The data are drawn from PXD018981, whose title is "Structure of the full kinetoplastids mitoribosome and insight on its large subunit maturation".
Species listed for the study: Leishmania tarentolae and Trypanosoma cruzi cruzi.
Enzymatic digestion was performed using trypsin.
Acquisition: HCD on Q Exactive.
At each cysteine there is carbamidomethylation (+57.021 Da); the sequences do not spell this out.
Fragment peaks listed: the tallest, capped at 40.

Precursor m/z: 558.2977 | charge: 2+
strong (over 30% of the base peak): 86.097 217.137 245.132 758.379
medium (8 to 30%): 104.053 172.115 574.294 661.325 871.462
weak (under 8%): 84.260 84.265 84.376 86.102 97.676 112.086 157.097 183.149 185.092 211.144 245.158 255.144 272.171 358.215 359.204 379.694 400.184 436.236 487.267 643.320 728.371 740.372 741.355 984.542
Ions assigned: y2 +PR at 272.171, y3 +S at 359.204, y4 +Q at 487.267, y5 +S at 574.294, y6 +S at 661.325, y7 +P at 758.379, y7^2+ at 379.694, y8 +L at 871.462, y8^2+ at 436.236, y9 +L at 984.542, b2 +ML at 245.132, b3 +L at 358.215, y2-17 at 255.144, y6-18 at 643.320, y7-17 at 741.355, b7-17 at 740.372, a2 at 217.137, internal-PS-28 at 157.097, internal-LP-28 at 183.149, internal-PS at 185.092, internal-LP at 211.144, internal-PSSQ at 400.184, immonium L/I at 86.097, immonium M at 104.053, immonium R-17 at 112.086
Putative peptide: MLLPSSQSPR
Confidence in the match: firm
Modified residues: none
Calculated mass: 1114.5805 Da
Precursor mass error: +0.3 ppm
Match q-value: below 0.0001
Neutral mass: 1114.581 Da